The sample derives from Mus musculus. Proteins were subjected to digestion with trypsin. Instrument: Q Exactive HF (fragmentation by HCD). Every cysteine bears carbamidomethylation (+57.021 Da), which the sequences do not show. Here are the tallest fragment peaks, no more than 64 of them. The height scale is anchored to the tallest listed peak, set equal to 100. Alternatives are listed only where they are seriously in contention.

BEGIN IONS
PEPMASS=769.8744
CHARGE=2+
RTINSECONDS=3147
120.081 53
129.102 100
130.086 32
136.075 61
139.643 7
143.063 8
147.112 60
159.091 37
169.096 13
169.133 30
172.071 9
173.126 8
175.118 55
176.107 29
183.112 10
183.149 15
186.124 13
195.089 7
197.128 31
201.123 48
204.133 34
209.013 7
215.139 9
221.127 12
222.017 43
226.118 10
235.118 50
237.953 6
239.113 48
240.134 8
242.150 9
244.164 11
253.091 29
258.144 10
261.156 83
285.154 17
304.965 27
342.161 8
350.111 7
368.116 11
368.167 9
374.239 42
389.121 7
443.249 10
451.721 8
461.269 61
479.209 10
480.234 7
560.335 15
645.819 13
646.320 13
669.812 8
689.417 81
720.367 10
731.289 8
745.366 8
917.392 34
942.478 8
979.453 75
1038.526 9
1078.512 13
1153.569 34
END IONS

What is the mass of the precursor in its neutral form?
Using (m/z − 1.00728) × 2, the mass is 1537.734 Da.

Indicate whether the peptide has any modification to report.
None to report.

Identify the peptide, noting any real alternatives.
1) FTHDDSYLVSLGGK, almost certain

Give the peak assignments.
ion	m/z
y1	147.112
y2	204.133
y3	261.156
y4	374.239
y5	461.269
y6	560.335
y10	1038.526
y11	1153.569
y12^2	645.819
y1-H2O	129.102
y1-NH3	130.086
y2-H2O	186.124
b3-H2O	368.167
a2	221.127
internal SLG-H2O	240.134
internal SLG	258.144
internal HDD	368.116
internal DSYL	479.209
immonium F	120.081
immonium Y	136.075
y12^2+i	646.320

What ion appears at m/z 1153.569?
That's y11 at m/z 1153.569, in other words the last 11 residues (DDSYLVSLGGK), charge 1+.